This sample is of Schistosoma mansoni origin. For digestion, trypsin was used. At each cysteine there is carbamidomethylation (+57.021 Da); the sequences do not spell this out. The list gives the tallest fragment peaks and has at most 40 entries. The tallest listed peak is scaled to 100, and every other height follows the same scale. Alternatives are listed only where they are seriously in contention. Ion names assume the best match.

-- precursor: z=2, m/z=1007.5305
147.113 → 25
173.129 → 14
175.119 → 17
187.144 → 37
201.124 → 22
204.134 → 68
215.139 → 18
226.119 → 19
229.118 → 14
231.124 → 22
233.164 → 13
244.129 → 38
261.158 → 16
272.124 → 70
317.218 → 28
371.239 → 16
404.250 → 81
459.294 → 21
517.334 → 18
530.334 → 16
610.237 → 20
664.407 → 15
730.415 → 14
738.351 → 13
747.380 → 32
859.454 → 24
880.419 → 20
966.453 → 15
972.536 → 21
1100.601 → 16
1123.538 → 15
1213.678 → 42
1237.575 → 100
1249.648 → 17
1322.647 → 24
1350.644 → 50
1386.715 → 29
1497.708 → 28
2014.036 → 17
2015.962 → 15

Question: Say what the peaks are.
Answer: [(147.113, "y1 +K"), (204.134, "y2 +G"), (317.218, "y3 +L"), (404.250, "y4 +S"), (517.334, "y5 +I"), (664.407, "y6 +F"), (1249.648, "y11"), (1386.715, "y12 +H"), (272.124, "b3 +DGV"), (880.419, "b8"), (1237.575, "b11 +LED"), (1350.644, "b12 +I"), (1497.708, "b13 +F"), (747.380, "b7-H2O"), (244.129, "a3"), (2014.036, "p"), (173.129, "internal IS-CO"), (201.124, "internal IS"), (229.118, "internal ID"), (233.164, "internal IF-CO"), (261.158, "internal IF")]

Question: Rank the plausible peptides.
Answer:
  DGVIDKHDLEDIFISLGK	0.99

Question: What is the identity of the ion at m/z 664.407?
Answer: At m/z 664.407: y6, corresponding to the last 6 residues (FISLGK), charge 1+.

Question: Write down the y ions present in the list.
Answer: y1, y2, y3, y4, y5, y6, y11 and y12.